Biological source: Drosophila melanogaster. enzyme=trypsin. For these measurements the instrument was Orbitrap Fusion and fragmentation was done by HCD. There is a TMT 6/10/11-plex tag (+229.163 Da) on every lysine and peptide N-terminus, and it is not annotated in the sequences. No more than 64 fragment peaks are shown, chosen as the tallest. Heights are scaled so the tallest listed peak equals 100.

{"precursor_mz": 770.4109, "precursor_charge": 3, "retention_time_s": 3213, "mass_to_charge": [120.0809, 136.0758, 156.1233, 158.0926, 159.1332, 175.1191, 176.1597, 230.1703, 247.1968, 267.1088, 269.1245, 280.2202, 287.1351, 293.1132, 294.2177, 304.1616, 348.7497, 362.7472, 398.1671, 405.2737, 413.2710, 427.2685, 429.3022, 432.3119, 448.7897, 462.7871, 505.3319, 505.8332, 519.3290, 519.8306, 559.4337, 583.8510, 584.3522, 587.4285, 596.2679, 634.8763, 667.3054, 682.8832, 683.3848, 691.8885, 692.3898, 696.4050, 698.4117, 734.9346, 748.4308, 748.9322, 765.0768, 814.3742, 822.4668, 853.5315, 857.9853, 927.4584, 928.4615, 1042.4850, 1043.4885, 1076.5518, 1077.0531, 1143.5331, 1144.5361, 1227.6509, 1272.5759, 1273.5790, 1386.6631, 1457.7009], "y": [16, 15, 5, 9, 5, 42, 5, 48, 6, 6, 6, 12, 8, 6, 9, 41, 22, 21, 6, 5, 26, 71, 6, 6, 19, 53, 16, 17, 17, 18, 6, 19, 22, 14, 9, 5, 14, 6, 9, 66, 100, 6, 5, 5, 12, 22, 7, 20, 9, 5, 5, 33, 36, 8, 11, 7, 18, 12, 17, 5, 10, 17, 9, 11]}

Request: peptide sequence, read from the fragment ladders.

A precursor at m/z 770.4109 with charge 3+ means a neutral mass of 2308.211 Da.

Starting from water plus a proton (19.018), the y series reads from the C-terminus:
y1 175.1191: +156.1013 = R
y2 304.1616: +129.0425 = E
y4 596.2679: +292.1063 = a gap that could be E + Y
y5 667.3054: +71.0375 = A
y6 814.3742: +147.0688 = F
y7 927.4584: +113.0842 = L/I
y8 1042.4850: +115.0266 = D
y9 1143.5331: +101.0481 = T
y10 1272.5759: +129.0428 = E
The last y ion falls 1036.64 short of MH+, which corresponds to residues left unassigned

Take a proton (1.007) as the start and read the b series from the N-terminus:
b1 587.4285: +586.4212 = K(+229.16) with the terminal +229.16
b3 853.5315: +266.1030 = a gap that could be E + H

b 853.5315 plus y 1272.5759 differs from the neutral mass plus two protons by 184.12 = a gap that could be A + L/I

Partial sequence: K[266.1030 Da][184.12 Da]ETDLFA[292.1063 Da]ER. L is written for L/I.

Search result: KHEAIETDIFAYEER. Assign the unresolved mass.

HE weighs 266.102, for the gap of 266.1030.
AI weighs 184.121, for the gap of 184.12.
YE weighs 292.106, for the gap of 292.1063.
The peptide's calculated mass is 2308.211 Da.

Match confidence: secure, 99%
Peaks accounted for:
m/z 175.1191: y1
m/z 304.1616: y2
m/z 596.2679: y4
m/z 667.3054: y5
m/z 814.3742: y6
m/z 927.4584: y7
m/z 1042.4850: y8
m/z 1143.5331: y9
m/z 1272.5759: y10
m/z 587.4285: b1
m/z 294.2177: b1++
m/z 362.7472: b2++
m/z 853.5315: b3
m/z 427.2685: b3++
m/z 462.7871: b4++
m/z 519.3290: b5++
m/z 583.8510: b6++
m/z 691.8885: b8++
m/z 748.4308: b9++
m/z 158.0926: y1-NH3
m/z 287.1351: y2-NH3
m/z 682.8832: b8-H2O++
m/z 559.4337: a1
m/z 267.1088: internal HE
m/z 293.1132: internal YE
m/z 120.0809: F immonium
m/z 136.0758: Y immonium
m/z 230.1703: tag ion
m/z 519.8306: b5++ isotope
m/z 584.3522: b6++ isotope
m/z 683.3848: b8-H2O++ isotope
m/z 692.3898: b8++ isotope
m/z 928.4615: y7 isotope
m/z 1043.4885: y8 isotope